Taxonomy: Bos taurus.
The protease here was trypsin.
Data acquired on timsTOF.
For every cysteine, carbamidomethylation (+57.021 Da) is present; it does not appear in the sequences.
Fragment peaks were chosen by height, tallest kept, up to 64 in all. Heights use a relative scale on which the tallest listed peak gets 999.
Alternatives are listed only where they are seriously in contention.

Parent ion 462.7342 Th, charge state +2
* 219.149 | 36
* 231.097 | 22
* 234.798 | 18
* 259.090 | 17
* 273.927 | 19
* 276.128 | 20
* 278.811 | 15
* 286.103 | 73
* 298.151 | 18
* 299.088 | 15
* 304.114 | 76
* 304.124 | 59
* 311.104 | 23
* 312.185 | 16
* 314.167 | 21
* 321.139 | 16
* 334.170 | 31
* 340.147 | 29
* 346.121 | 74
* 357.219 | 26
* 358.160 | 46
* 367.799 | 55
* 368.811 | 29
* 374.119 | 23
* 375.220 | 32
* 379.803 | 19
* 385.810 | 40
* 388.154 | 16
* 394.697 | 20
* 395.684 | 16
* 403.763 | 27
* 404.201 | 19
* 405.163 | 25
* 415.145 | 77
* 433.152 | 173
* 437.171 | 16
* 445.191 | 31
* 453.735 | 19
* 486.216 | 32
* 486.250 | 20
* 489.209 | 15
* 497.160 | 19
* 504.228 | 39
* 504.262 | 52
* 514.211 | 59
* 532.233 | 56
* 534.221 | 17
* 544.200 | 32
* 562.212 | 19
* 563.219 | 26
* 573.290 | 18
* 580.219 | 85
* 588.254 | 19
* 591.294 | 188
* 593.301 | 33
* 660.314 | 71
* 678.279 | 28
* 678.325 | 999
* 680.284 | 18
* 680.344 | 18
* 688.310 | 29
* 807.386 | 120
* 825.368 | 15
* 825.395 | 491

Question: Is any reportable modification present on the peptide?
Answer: Nope.

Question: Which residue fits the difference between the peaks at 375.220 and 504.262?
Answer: The match is glutamate (E): gap 129.042, residue mass 129.043.

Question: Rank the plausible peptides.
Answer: VFSSEEVK (very strong, 99%)

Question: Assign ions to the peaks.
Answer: 219.149 = a2, 231.097 = internal EE-CO, 259.090 = internal EE, 286.103 = internal SSE-H2O, 304.114 = internal SSE, 334.170 = b3, 340.147 = internal EEV-H2O, 346.121 = internal SEE, 358.160 = internal EEV, 375.220 = y3, 433.152 = internal SSEE, 445.191 = internal SEEV, 486.250 = y4-H2O, 504.262 = y4, 532.233 = b5-H2O, 573.290 = y5-H2O, 591.294 = y5, 660.314 = y6-H2O, 678.325 = y6, 807.386 = y7-H2O, 825.395 = y7

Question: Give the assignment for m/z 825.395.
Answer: Peak at m/z 825.395, assigned y7: the last 7 residues (FSSEEVK), charge 1+.

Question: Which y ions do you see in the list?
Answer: y3, y4, y5, y6 and y7.